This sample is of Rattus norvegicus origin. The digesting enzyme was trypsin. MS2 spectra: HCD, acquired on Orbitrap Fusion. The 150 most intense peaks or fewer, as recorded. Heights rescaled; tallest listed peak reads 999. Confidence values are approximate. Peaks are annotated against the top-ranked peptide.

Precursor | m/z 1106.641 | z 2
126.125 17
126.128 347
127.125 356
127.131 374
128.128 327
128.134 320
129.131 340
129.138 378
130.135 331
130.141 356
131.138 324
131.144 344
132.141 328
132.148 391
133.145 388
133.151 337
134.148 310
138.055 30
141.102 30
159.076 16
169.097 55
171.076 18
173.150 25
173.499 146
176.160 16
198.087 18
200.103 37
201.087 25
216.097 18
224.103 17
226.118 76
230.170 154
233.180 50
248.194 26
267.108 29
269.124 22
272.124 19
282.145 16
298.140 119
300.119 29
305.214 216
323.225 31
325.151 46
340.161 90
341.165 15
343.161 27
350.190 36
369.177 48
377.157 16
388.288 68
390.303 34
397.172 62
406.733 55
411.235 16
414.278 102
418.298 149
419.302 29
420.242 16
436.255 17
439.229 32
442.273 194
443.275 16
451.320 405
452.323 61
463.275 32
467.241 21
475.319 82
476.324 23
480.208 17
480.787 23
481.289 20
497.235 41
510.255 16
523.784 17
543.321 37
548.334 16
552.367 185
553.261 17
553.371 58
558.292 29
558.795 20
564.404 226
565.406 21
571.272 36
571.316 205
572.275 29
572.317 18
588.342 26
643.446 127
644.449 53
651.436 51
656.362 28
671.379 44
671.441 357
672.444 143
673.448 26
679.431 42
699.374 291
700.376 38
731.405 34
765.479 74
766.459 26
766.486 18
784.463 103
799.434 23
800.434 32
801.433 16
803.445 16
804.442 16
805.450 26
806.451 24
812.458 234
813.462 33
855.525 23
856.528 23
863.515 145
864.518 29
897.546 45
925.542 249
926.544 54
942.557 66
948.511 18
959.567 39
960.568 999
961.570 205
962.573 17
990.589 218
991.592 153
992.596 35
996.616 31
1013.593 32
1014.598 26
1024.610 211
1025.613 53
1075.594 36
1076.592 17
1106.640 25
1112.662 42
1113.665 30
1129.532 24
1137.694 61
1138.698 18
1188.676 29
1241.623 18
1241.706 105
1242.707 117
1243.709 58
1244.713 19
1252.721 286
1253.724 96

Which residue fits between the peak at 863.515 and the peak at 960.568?
A residue mass of 97.053, that of proline (P), matches the observed gap of 97.053.

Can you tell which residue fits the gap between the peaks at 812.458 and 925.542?
The residue matching the gap of 113.084 is leucine or isoleucine (L/I), residue mass 113.084.

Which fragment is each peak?
tag reporter (126.125), tag reporter (126.128), tag reporter (127.125), tag reporter (127.131), tag reporter (128.128), tag reporter (128.134), tag reporter (129.131), tag reporter (129.138), tag reporter (130.135), tag reporter (130.141), tag reporter (131.138), tag reporter (131.144), tag reporter (132.141), tag reporter (132.148), tag reporter (133.145), tag reporter (133.151), tag reporter (134.148), internal PPS (282.145), internal PSD (300.119), intact tag (305.214), internal DPPS (397.172), a(1) (414.278), b(1) (442.273), b(1) M+1 (443.275), y(1) (451.320), y(1) M+1 (452.323), internal PPSDL (510.255), a(2) (543.321), y(2) (564.404), y(2) M+1 (565.406), b(2) (571.316), b(2) M+1 (572.317), a(3) (671.379), y(3) (679.431), b(3) (699.374), b(3) M+1 (700.376), y(4) (766.459), a(4) (784.463), b(4) (812.458), b(4) M+1 (813.462), y(5) (863.515), y(5) M+1 (864.518), a(5) (897.546), b(5) (925.542), b(5) M+1 (926.544), y(6)-H2O (942.557), y(6) (960.568), y(6) M+1 (961.570), y(6) M+2 (962.573), a(6) (996.616), b(6) (1024.610), b(6) M+1 (1025.613), y(7) (1075.594), y(7) M+1 (1076.592), p(2+) (1106.640), b(7) (1137.694), b(7) M+1 (1138.698), y(8) (1188.676), b(8) (1252.721), b(8) M+1 (1253.724)

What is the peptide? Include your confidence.
- [+304.2071]-HEQILVLDPPSDLK[+304.2071]	secure

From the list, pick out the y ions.
y1, y2, y3, y4, y5, y6, y7 and y8.